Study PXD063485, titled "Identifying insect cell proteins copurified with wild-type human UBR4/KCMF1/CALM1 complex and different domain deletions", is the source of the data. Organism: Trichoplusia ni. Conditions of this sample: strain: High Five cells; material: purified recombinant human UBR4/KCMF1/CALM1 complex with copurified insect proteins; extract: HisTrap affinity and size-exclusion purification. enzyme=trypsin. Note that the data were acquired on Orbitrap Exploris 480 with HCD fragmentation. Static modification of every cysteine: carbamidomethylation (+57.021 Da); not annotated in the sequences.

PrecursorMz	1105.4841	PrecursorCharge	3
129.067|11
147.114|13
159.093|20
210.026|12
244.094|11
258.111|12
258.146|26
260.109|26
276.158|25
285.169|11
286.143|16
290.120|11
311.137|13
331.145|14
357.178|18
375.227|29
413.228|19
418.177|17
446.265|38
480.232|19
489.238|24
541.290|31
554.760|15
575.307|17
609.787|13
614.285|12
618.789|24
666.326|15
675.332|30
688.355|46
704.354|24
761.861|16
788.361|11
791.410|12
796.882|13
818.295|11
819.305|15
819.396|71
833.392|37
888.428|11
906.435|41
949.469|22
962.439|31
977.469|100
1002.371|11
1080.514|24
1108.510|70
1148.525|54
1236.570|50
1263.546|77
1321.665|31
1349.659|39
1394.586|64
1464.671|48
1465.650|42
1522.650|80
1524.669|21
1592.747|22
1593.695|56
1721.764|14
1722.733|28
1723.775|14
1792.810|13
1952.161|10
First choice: RQQQFMSAMQLDGAEAGAMDWEEEEAVEK
Posterior probability: 99%
Other contenders: none
Theoretical neutral mass: 3313.4326 Da | Intensity explained: 89% | Backbone bonds with an ion: 25 of 28 | Taxon: Trichoplusia ni | Order not shown by the fragments: R1-Q2, G13-A14, G17-A18
Ion assignments: y1 147.114, y2 276.158, y3 375.227, y4 446.265, y5 575.307, y6 704.354, y7 833.392, y8 962.439, y9 1148.525, y10 1263.546, y11 1394.586, y13 1522.650, y14 1593.695, y15 1722.733, b2 285.169, b3 413.228, b4 541.290, b5 688.355, b6 819.396, b7 906.435, b8 977.469, b8²⁺ 489.238, b9 1108.510, b9²⁺ 554.760, b10 1236.570, b10²⁺ 618.789, b11 1349.659, b11²⁺ 675.332, b12 1464.671, b14 1592.747, b14²⁺ 796.882, b16 1792.810, y2-H2O 258.146, b7-H2O 888.428, b8-H2O²⁺ 480.232, b10-H2O²⁺ 609.787, b11-H2O²⁺ 666.326, b14-NH3²⁺ 788.361, a8 949.469, a9 1080.514, a11 1321.665, int(GA) 129.067, int(DGA) 244.094, int(GAE) 258.111, int(MQ) 260.109, int(LDG) 286.143, int(MSA) 290.120, int(AMQ) 331.145, int(QLD) 357.178, int(SAMQ) 418.177, imm(W) 159.093